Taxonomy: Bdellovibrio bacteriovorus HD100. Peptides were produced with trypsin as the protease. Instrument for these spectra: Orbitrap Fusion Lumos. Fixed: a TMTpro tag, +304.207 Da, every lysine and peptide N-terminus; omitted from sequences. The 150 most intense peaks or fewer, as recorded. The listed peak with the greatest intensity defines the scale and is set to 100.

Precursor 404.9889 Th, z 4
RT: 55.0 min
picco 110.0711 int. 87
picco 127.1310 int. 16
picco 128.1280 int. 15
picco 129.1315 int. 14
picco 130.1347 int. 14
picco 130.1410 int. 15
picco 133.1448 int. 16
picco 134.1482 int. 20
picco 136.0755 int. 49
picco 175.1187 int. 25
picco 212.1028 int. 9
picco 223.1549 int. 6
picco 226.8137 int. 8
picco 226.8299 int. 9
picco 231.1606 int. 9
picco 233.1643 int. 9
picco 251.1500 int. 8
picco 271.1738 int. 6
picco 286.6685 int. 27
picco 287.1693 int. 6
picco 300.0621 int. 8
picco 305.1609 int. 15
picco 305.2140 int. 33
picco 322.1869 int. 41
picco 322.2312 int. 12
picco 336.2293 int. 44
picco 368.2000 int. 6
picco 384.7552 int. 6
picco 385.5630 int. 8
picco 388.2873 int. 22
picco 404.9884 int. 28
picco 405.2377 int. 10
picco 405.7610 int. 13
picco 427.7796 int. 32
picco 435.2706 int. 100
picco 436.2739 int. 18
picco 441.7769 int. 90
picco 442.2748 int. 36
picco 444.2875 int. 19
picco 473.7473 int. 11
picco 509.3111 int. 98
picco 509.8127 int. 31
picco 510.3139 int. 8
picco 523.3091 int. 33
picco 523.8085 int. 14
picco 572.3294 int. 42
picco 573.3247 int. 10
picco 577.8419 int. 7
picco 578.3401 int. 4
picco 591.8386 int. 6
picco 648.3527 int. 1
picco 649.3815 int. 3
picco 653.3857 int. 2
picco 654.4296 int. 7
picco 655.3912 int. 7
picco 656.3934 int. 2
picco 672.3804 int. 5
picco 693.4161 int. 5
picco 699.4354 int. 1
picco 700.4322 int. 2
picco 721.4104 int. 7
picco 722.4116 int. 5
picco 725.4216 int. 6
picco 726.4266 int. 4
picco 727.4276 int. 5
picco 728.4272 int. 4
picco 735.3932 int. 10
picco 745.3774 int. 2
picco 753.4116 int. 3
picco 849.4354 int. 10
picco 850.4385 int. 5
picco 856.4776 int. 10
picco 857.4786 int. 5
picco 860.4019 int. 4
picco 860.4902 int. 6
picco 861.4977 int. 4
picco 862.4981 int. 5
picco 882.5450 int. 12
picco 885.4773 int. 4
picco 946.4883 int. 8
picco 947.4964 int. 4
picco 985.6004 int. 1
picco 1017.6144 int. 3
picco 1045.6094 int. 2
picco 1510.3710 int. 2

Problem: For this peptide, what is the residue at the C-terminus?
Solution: Arginine [R].

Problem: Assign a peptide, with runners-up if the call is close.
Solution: RPLPNYHLFR
Confidence: 0.99
Runners-up: none

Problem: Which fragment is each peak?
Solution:
* 110.0711 = imm H
* 127.1310 = reporter
* 128.1280 = reporter
* 129.1315 = reporter
* 130.1347 = reporter
* 130.1410 = reporter
* 133.1448 = reporter
* 134.1482 = reporter
* 136.0755 = imm Y
* 175.1187 = y_1
* 212.1028 = internal PN
* 223.1549 = internal HL-CO
* 231.1606 = b_1(2+)
* 251.1500 = internal HL
* 271.1738 = b_2-NH3(2+)
* 286.6685 = y_4(2+)
* 287.1693 = y_4(2+) isotope
* 305.1609 = y_2-NH3
* 305.2140 = cleaved tag
* 322.1869 = y_2
* 336.2293 = b_3(2+)
* 368.2000 = y_5(2+)
* 384.7552 = b_4(2+)
* 404.9884 = precursor(4+)
* 405.2377 = precursor(4+) isotope
* 435.2706 = y_3
* 436.2739 = y_3 isotope
* 441.7769 = b_5(2+)
* 442.2748 = b_5(2+) isotope
* 473.7473 = y_7(2+)
* 523.3091 = b_6(2+)
* 523.8085 = b_6(2+) isotope
* 572.3294 = y_4
* 591.8386 = b_7(2+)
* 654.4296 = b_3-NH3
* 735.3932 = y_5
* 849.4354 = y_6
* 850.4385 = y_6 isotope
* 882.5450 = b_5
* 946.4883 = y_7
* 947.4964 = y_7 isotope
* 1017.6144 = a_6
* 1045.6094 = b_6

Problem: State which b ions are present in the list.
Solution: b1, b3, b4, b5, b6 and b7.

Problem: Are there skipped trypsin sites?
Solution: None were missed.

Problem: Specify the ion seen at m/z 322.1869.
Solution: m/z 322.1869 represents y_2, namely the last 2 residues (FR), charge 1+.